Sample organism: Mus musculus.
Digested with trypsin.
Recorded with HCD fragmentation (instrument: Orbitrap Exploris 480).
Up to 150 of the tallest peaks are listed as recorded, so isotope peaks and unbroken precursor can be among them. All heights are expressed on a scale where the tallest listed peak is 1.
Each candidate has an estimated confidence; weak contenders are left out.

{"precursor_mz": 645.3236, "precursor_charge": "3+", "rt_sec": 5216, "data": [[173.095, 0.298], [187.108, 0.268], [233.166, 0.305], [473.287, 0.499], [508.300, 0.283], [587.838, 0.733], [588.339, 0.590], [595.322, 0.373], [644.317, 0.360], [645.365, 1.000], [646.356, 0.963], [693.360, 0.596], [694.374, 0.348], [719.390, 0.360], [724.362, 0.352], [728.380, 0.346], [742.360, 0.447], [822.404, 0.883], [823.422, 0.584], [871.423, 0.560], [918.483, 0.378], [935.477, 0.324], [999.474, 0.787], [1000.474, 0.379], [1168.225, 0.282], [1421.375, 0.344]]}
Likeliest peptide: EVRDLEEQIETEMGKK (90%)
Modifications: none
Formula: C80H136N22O31S
Error: +1.4 ppm
Intensity explained: 37%
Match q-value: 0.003
Source protein: Coiled-coil domain-containing protein 22 (Ccdc22, Q9JIG7)
Protein positions: 583-598
Order not shown by the fragments: E1-E6, T11-K16
What each peak is:
693.36,y6
822.40,y7
935.48,y8
742.36,b6
871.42,b7
999.47,b8
595.32,b5-18
724.36,b6-18
1000.47,b8+i